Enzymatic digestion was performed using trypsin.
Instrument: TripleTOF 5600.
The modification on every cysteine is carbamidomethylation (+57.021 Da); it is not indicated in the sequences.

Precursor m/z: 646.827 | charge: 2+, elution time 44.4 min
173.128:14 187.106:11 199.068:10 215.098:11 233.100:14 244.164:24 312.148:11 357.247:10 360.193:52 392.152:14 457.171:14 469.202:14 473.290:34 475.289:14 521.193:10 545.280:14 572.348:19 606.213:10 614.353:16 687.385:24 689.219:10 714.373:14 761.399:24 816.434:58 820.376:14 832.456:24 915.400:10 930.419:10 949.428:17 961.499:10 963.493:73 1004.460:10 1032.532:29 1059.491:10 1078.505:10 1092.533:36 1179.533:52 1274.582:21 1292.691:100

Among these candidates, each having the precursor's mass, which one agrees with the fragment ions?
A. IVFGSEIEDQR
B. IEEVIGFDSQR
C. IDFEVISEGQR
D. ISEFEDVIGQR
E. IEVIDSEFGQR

D, ISEFEDVIGQR.

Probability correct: 99%
Interpreted peaks: 360.193: y3, 473.290: y4, 572.348: y5, 687.385: y6, 816.434: y7, 963.493: y8, 1092.533: y9, 820.376: b7, 173.128: a2, 521.193: internal EFED